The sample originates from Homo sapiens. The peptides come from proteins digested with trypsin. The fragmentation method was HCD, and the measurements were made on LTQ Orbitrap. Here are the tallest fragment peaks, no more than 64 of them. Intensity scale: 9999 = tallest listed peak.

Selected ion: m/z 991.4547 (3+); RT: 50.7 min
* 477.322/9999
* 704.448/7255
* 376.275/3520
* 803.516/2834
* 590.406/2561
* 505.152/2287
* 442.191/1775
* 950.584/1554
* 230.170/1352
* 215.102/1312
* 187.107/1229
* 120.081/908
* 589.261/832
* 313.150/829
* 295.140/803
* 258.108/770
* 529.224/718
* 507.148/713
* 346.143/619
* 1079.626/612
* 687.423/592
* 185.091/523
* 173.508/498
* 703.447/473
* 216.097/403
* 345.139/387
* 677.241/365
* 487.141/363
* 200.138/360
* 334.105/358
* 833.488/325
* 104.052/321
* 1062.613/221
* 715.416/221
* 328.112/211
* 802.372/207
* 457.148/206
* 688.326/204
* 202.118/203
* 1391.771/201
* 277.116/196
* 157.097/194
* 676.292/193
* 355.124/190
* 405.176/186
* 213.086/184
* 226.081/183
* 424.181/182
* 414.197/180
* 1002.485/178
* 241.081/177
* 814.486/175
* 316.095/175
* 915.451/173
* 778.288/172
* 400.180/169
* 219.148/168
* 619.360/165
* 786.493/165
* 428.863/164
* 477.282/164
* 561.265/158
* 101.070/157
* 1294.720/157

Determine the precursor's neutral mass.
In daltons, 2971.342, from (m/z − 1.00728) × 3.

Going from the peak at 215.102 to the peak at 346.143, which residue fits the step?
A residue mass of 131.040, that of methionine (M), matches the observed gap of 131.041.

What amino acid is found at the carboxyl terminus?
K, lysine.

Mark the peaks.
376.275 -> y1 +K[TMT6plex]; 477.322 -> y2 +T; 590.406 -> y3 +I; 704.448 -> y4 +N; 803.516 -> y5 +V; 950.584 -> y6 +F; 1079.626 -> y7 +E; 1294.720 -> y9 +SQ; 1391.771 -> y10 +P; 215.102 -> b2 +DV; 346.143 -> b3 +M; 677.241 -> b6 +SDE; 778.288 -> b7 +T; 687.423 -> y4-NH3; 786.493 -> y5-NH3; 187.107 -> a2; 157.097 -> SP-CO internal; 185.091 -> SP internal; 216.097 -> TN internal; 258.108 -> QE internal; 277.116 -> EF internal; 295.140 -> PSQ-H2O internal; 313.150 -> PSQ internal; 316.095 -> MSD-H2O internal; 334.105 -> MSD internal; 345.139 -> ETN internal; 400.180 -> SPSQ internal; 405.176 -> QEF internal; 442.191 -> PSQE internal; 589.261 -> PSQEF internal; 688.326 -> PSQEFV internal; 101.070 -> imm(Q); 104.052 -> imm(M); 120.081 -> imm(F); 230.170 -> cleaved tag

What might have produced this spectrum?
  DVMSDETNNEETESPSQEFVNITK[TMT6plex], 99%

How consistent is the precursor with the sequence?
We calculate m/z 991.4554, so the error is -0.7 ppm.

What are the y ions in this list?
y1, y2, y3, y4, y5, y6, y7, y9 and y10.

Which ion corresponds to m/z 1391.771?
The ion observed at m/z 1391.771 is y10. It represents the last 10 residues (PSQEFVNITK), charge 1+.

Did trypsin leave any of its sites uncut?
No missed sites.